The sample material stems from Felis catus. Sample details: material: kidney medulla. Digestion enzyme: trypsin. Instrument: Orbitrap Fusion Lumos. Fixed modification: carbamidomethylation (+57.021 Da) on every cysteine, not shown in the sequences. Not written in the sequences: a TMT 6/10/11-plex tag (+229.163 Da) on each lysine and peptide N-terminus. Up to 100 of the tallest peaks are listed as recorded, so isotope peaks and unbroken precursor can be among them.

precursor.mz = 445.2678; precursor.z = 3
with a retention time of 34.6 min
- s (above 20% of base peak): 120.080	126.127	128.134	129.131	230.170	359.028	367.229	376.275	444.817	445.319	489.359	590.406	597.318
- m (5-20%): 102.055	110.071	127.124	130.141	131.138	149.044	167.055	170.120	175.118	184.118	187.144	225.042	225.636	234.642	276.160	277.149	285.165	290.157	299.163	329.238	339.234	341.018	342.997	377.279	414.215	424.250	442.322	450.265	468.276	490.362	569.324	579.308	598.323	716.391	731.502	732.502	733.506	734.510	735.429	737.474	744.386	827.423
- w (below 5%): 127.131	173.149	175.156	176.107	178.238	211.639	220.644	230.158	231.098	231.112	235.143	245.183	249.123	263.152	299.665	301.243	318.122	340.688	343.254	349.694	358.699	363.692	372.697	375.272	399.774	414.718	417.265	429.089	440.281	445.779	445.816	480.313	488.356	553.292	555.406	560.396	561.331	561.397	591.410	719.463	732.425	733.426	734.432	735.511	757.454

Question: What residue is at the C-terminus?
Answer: Lysine, K.

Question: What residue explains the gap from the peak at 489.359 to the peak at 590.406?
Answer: Between the peaks lies a gap of 101.047, matching threonine (T), for which the residue mass is 101.048.

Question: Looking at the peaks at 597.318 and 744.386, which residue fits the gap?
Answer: Observed 147.068, residue mass 147.068, matched to phenylalanine (F).

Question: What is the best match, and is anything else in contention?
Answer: HTEFTLK (98%)

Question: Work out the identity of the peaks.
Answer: y1+ +K (376.28); y2+ +L (489.36); y2++ (245.18); y3+ +T (590.41); y4+ +F (737.47); b1+ +H (367.23); b1++ (184.12); b2+ +T (468.28); b2++ (234.64); b3+ +E (597.32); b3++ (299.16); b4+ +F (744.39); b4++ (372.70); y4-H2O+ (719.46); b2-H2O+ (450.27); b2-H2O++ (225.64); b3-H2O+ (579.31); b3-H2O++ (290.16); b4-H2O++ (363.69); b5-H2O+ (827.42); b5-H2O++ (414.22); a1+ (339.23); a2+ (440.28); a3+ (569.32); a4+ (716.39); internal TE (231.10); internal FT-H2O (231.11); internal FT (249.12); immonium E (102.06); immonium H (110.07); immonium F (120.08); cleaved tag (230.17); tag reporter (126.13); tag reporter (127.12); tag reporter (127.13); tag reporter (128.13); tag reporter (129.13); tag reporter (130.14); tag reporter (131.14); b2++ iso1 (235.14); b3++ iso1 (299.67); y1+ iso1 (377.28); b5-H2O++ iso1 (414.72); y2+ iso1 (490.36); y3+ iso1 (591.41); b3+ iso1 (598.32)

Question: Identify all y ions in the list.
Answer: y1, y2, y3 and y4.

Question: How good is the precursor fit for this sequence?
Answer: Calc. m/z 445.2675, error +0.6 ppm.

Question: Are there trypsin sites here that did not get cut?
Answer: No missed sites.

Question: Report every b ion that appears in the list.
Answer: b1, b2, b3 and b4.